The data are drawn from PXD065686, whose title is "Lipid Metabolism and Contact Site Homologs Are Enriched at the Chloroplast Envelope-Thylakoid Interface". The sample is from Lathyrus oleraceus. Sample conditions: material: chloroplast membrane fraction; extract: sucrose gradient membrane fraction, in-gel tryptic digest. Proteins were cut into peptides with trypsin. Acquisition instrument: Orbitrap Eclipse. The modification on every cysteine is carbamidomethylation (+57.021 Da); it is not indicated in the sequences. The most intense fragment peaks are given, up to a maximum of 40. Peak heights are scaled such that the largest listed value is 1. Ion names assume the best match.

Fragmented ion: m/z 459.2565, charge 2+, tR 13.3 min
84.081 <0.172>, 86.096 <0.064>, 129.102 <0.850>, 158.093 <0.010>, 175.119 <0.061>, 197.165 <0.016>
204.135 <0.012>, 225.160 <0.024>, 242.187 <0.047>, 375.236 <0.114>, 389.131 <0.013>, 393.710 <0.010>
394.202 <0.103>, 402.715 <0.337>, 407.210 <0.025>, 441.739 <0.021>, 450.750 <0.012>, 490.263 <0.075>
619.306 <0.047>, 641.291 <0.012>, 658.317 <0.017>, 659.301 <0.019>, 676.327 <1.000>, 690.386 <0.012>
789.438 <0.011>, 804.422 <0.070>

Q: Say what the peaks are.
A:
m/z 84.081: K-NH3 immonium
m/z 86.096: L/I immonium
m/z 158.093: y1-NH3
m/z 175.119: y1
m/z 225.160: b2-NH3
m/z 242.187: b2
m/z 375.236: y3
m/z 389.131: internal GEDS
m/z 393.710: y7-H2O²⁺
m/z 394.202: y7-NH3²⁺
m/z 402.715: y7²⁺
m/z 490.263: y4
m/z 619.306: y5
m/z 658.317: y6-H2O
m/z 659.301: y6-NH3
m/z 676.327: y6
m/z 804.422: y7

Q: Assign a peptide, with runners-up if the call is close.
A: LKGEDSIR
Confidence: near certain, 99%

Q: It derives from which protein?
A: UOS1 (Q8S4X1, Pisum sativum), residues 506 to 513 (not unique: other genes encoding it, 1).